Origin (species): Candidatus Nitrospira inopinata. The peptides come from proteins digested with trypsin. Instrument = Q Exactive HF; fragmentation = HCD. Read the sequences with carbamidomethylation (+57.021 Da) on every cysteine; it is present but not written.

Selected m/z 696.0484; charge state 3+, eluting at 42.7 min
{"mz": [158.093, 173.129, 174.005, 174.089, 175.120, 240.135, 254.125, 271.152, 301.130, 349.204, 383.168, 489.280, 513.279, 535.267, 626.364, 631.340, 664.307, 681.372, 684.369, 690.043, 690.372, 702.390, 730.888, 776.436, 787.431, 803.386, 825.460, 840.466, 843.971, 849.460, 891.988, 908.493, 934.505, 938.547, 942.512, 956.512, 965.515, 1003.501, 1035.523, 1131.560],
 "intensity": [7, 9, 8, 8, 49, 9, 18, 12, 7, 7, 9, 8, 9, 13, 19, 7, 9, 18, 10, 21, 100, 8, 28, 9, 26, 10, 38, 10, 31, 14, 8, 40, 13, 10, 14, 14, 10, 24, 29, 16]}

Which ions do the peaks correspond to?
175.120: y1 +R, 535.267: y4 +QMT, 664.307: y5 +E, 631.340: y10++, 730.888: y12++ +AQ, 787.431: y13++ +L, 843.971: y14++ +L, 908.493: y15++ +E, 271.152: b2 +NR, 513.279: b4 +EL, 626.364: b5 +L, 349.204: b6++ +A, 825.460: b7 +Q, 938.547: b8 +I, 776.436: b13++, 840.466: b14++ +Q, 956.512: b16++ +MT, 158.093: y1-NH3, 803.386: y6-NH3, 1003.501: y8-NH3, 1131.560: y9-NH3, 254.125: b2-NH3, 383.168: b3-NH3, 690.043: parent-H2O+++, 690.372: parent-NH3+++

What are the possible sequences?
NRELLAQIQSIREQMTR 99%